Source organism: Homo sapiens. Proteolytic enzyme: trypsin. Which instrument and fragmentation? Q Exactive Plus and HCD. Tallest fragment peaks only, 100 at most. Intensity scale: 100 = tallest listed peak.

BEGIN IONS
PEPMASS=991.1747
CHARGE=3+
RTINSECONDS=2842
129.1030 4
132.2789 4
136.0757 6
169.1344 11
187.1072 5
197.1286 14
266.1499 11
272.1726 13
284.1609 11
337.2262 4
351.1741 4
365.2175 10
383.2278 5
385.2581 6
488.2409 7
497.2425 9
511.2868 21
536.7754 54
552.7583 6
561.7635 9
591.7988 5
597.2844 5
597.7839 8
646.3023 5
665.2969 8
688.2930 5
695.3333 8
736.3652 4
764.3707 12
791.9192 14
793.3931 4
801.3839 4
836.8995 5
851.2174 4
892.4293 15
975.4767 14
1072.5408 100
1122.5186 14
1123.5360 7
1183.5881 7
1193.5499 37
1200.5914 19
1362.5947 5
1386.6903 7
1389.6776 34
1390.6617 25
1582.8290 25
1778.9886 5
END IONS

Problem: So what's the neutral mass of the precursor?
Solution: Evaluating 3 × (m/z − 1.00728) gives 2970.502 Da.

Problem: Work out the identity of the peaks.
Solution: y2 +PR (272.1726); y3 +I (385.2581); y8 (975.4767); y8(2+) (488.2409); y9 +P (1072.5408); y9(2+) (536.7754); y10 +Q (1200.5914); y12 +SV (1386.6903); y14 +PV (1582.8290); y14(2+) (791.9192); b3 +NHV (351.1741); b6 +DAQ (665.2969); b7 +V (764.3707); b8 +Q (892.4293); b9(2+) +T (497.2425); b10 +E (1122.5186); b10(2+) (561.7635); b11 +A (1193.5499); b11(2+) (597.2844); b13 +PV (1389.6776); b13(2+) (695.3333); b15(2+) +PV (793.3931); y10-17 (1183.5881); y10-18(2+) (591.7988); b10-18(2+) (552.7583); b26-17(2+) (1390.6617); int(PV-28) (169.1344); int(VS) (187.1072); int(PV) (197.1286); int(PVS-18) (266.1499); int(PVS) (284.1609); int(APVP) (365.2175); int(VPVS) (383.2278); int(PVSVQ) (511.2868); int(PPSQYD) (688.2930); Imm-Y (136.0757)

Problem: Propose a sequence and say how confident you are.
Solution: NHVDAQVQTEAPVPVSVQPPSQYDIPR
Confidence in the match: 0.90

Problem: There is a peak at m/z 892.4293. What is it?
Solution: m/z 892.4293 corresponds to b8, i.e. the first 8 residues (NHVDAQVQ), charge 1+.